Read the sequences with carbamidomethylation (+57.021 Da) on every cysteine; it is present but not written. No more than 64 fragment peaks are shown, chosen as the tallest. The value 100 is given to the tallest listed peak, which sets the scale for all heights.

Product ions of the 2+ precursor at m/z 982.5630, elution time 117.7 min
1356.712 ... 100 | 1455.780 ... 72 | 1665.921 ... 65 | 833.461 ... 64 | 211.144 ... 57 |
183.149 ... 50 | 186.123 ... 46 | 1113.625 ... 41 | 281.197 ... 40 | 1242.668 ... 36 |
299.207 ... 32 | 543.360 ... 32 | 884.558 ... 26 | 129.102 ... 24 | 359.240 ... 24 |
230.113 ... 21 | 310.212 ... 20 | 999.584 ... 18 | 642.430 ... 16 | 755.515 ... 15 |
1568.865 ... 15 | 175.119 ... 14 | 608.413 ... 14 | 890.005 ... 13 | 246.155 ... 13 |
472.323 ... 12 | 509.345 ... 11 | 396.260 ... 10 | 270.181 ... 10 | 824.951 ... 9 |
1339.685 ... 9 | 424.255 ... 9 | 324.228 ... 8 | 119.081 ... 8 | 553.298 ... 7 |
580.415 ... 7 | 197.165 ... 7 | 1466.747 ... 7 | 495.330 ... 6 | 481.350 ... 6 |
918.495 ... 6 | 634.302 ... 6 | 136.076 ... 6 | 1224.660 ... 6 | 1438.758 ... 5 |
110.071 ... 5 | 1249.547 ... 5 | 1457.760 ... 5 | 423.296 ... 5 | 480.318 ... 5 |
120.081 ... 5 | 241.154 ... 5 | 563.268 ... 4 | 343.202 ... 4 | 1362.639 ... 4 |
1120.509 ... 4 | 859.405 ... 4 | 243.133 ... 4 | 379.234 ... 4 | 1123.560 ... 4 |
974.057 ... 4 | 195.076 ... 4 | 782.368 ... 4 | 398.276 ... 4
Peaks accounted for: 175.119 (y1 +R), 246.155 (y2 +A), 359.240 (y3 +I), 472.323 (y4 +I), 543.360 (y5 +A), 642.430 (y6 +V), 755.515 (y7 +L), 884.558 (y8 +E), 999.584 (y9 +D), 1113.625 (y10 +N), 1242.668 (y11 +E), 1356.712 (y12 +N), 1455.780 (y13 +V), 1568.865 (y14 +I), 1665.921 (y15 +P), 833.461 (y15 2+), 890.005 (y16 2+ +L), 186.123 (b2 +GK), 299.207 (b3 +L), 396.260 (b4 +P), 509.345 (b5 +I), 608.413 (b6 +V), 1224.660 (y11-H2O), 1339.685 (y12-NH3), 1438.758 (y13-NH3), 824.951 (y15-NH3 2+), 281.197 (b3-H2O), 379.234 (b4-NH3), 481.350 (a5), 580.415 (a6), 974.057 (precursor-NH3 2+), 183.149 (internal-LP-CO), 211.144 (internal-LP), 243.133 (internal-EL), 310.212 (internal-PIV), 324.228 (internal-LPI), 423.296 (internal-LPIV), 424.255 (internal-PIVN), 553.298 (internal-PIVNE)
Candidates, best first: {"GKLPIVNENDELVAIIAR": 0.99}
Elemental formula: C87H150N24O27 | Error: +0.6 ppm | Bond coverage: 16 of 17 | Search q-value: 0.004 | Protein: Inosine-5'-monophosphate dehydrogenase 2 (Impdh2, P24547) | Protein positions: 207-224 | Organism: Mus musculus | Neutral mass: 1963.111 Da

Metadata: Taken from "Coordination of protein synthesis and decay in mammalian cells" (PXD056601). The sample material stems from Mus musculus. The protein sample was treated with trypsin for digestion. Instrument: Orbitrap Exploris 480 (fragmentation by HCD).